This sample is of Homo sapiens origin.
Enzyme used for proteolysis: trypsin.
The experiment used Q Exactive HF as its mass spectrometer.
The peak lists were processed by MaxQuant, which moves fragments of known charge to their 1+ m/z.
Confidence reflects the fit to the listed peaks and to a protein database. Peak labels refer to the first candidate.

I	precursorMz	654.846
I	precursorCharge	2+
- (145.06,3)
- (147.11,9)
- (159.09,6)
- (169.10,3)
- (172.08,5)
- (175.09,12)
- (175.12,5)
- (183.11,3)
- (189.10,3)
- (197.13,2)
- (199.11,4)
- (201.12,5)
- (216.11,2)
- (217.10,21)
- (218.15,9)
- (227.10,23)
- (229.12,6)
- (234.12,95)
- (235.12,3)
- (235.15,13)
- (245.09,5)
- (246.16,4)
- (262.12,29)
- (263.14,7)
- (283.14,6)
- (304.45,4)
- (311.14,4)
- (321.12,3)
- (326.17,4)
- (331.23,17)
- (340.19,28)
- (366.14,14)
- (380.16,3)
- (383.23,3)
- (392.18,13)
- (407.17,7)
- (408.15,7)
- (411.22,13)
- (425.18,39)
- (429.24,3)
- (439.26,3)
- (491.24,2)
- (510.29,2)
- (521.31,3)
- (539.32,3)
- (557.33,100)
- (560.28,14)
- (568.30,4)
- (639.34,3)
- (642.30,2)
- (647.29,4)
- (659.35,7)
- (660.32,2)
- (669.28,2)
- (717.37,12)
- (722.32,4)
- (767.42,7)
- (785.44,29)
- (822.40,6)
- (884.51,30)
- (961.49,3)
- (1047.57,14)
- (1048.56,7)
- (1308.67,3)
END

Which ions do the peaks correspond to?
* 147.11 = y1 +K
* 218.15 = y2 +A
* 331.23 = y3 +L
* 557.33 = y5 +PE
* 785.44 = y7 +EV
* 884.51 = y8 +V
* 1047.57 = y9 +Y
* 262.12 = b2 +NF
* 425.18 = b3 +Y
* 201.12 = y2-NH3
* 539.32 = y5-H2O
* 767.42 = y7-H2O
* 245.09 = b2-NH3
* 407.17 = b3-H2O
* 408.15 = b3-NH3
* 234.12 = a2
* 197.13 = int VP
* 199.11 = int PE-CO
* 227.10 = int PE
* 229.12 = int VE
* 283.14 = int FY-CO
* 311.14 = int FY
* 326.17 = int EVP
* 340.19 = int PEL
* 392.18 = int YVE
* 411.22 = int PELA
* 439.26 = int VPEL

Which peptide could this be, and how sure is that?
1) NFYVEVPELAK 99%